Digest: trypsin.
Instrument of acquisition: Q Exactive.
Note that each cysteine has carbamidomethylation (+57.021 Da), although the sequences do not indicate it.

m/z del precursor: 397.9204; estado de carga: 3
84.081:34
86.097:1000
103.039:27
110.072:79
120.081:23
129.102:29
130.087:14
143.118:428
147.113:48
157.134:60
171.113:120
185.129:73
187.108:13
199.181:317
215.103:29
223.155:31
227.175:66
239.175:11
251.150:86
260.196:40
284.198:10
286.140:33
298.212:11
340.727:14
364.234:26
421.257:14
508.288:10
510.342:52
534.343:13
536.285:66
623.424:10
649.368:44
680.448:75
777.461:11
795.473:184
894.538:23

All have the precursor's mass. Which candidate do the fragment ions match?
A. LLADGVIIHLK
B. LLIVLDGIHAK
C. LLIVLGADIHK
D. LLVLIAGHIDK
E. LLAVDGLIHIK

LLAVDGLIHIK (E). The b and y ions that match come to 7 for A, 2 for B, 2 for C, 2 for D and 10 for E.

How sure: 99%
Peak annotations: immonium K-NH3 84.081, immonium L/I 86.097, immonium H 110.072, y1-H2O 129.102, y1-NH3 130.087, int(AV-CO) 143.118, y1 147.113, int(LA-CO) 157.134, int(AV) 171.113, int(LA) 185.129, int(VD-CO) 187.108, a2 199.181, int(VD) 215.103, int(IH-CO) 223.155, b2 227.175, int(IH) 251.150, y2 260.196, int(LAV) 284.198, int(AVD) 286.140, b3 298.212, y6++ 340.727, int(LIH) 364.234, int(GLIH) 421.257, y4 510.342, y5 623.424, y6 680.448, y7-H2O 777.461, y7 795.473, y8 894.538